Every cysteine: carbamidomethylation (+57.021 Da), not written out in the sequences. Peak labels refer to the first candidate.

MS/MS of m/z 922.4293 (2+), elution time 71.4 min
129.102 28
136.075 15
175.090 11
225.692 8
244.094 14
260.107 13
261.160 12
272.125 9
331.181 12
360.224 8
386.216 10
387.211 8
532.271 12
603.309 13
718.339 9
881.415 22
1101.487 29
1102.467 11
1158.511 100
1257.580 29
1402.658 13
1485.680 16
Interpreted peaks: 360.224 -> y3 +NVK, 532.271 -> y5 +GD, 603.309 -> y6 +A, 718.339 -> y7 +D, 1101.487 -> y10 +GYY, 1158.511 -> y11 +G, 1257.580 -> y12 +V, 1485.680 -> y14 +DL, 260.107 -> b3 +AMG, 129.102 -> y1-H2O, 175.090 -> a2, 244.094 -> int DAG, 272.125 -> int GVD, 136.075 -> imm(Y)
Peptide: AMGVDLVGGYYDAGDNVK, probability 99%
PTMs: none
Molecular formula: C80H122N20O28S
Theoretical neutral mass: 1842.8458 Da
Error: -1.0 ppm
Cleavages seen: 9 of 17
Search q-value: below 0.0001
Protein match: Endoglucanase (cellulase, Q42875)
Protein's organism: Solanum lycopersicum
Residues the ladder does not order: A1-G3, D5-L6, G9-Y11, G14-D15, N16-K18

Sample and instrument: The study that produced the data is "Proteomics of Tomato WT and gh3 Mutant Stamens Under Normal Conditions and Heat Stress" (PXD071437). Material from Solanum lycopersicum was analysed. Proteolytic enzyme: trypsin. Instrument = Q Exactive.